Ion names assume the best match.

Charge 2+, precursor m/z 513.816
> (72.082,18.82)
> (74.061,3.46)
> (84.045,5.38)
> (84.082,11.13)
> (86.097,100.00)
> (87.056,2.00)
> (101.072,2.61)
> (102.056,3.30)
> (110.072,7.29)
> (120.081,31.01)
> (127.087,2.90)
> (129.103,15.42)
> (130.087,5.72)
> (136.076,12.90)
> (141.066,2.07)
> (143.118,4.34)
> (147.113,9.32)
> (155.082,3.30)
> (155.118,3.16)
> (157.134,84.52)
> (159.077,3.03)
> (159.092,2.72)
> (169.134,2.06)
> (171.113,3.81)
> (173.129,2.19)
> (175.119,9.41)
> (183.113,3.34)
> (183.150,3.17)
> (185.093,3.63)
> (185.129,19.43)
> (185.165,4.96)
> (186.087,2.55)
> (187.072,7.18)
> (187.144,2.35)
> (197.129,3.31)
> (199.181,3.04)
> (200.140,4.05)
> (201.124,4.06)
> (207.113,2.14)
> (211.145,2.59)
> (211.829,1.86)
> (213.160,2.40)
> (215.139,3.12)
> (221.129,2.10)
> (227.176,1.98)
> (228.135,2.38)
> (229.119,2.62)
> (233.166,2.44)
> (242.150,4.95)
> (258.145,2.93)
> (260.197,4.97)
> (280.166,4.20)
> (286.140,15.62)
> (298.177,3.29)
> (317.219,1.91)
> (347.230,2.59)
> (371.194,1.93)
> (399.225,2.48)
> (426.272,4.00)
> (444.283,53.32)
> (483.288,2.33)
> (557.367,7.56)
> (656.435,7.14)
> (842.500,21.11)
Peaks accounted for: 86.097 immonium L/I, 157.134 a2, 444.283 y4, 842.500 y8, 185.129 b2, 72.082 immonium V, 286.140 int. GEV, 129.103 y1-H2O, 84.082 immonium K-NH3, 147.113 y1, 557.367 y5, 187.072 int. GE, 656.435 y6, 130.087 y1-NH3, 84.045 immonium E-H2O, 260.197 y2, 185.165 int. VI-CO, 242.150 b3, 143.118 int. IG-CO, 280.166 int. IPS-H2O, 201.124 int. SL, 426.272 y4-H2O, 171.113 int. IG, 185.093 int. PS, 183.113 int. SL-H2O, 102.056 immonium E, 298.177 int. IPS, 183.150 int. IP-CO, 159.077 int. GE-CO, 229.119 int. EV, 211.145 int. IP, 347.230 y3, 399.225 int. IGEV, 213.160 int. VI, 173.129 int. SL-CO, 371.194 b4
Rank 1: AIGEVIPSLK (99%)
Modifications: none
Calculated monoisotopic mass: 1025.6121 Da
Measured neutral mass: 1025.617 Da

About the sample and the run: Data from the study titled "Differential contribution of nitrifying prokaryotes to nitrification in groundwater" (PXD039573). Conditions of this sample: material: groundwater filter biomass (0.2 µm); setting: karstic carbonate rock aquifer groundwater; extract: phenol-chloroform protein extract, in-gel tryptic digest. Proteins were proteolysed with trypsin. Acquisition details: instrument Q Exactive HF, fragmentation HCD.